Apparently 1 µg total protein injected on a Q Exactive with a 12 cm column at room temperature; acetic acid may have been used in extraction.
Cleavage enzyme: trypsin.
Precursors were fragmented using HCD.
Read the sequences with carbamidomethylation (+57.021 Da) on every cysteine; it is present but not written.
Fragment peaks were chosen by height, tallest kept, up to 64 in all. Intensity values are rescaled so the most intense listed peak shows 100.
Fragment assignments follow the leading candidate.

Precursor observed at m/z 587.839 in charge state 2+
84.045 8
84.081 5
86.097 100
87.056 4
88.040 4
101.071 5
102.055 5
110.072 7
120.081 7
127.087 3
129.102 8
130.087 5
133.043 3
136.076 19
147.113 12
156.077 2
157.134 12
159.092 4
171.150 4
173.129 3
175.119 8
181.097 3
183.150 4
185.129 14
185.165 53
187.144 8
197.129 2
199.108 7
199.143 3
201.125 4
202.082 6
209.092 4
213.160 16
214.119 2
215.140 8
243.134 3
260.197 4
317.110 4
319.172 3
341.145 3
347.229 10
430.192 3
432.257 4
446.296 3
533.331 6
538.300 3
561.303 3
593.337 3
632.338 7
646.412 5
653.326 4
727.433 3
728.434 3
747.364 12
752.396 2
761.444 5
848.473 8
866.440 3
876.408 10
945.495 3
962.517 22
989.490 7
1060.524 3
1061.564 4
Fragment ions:
y1 147.113
y2 260.197
y3 347.229
y4 446.296
y5 533.331
y6 646.412
y7 761.444
y8 848.473
y9 962.517
b2 213.160
y1-H2O 129.102
y1-NH3 130.087
y9-NH3 945.495
a2 185.165
int LS-CO 173.129
int LS 201.125
int NS 202.082
int VN 214.119
int NSD 317.110
int NSDL 430.192
immonium K-NH3 84.081
immonium L/I 86.097
immonium N 87.056
immonium D 88.040
Likeliest peptide: LVNSDLSVSIK - secure
Modifications: none; Formula: C51H91N13O18; Calculated monoisotopic mass: 1173.6605 Da; Bond coverage: 9 of 10; Measured neutral mass: 1173.663 Da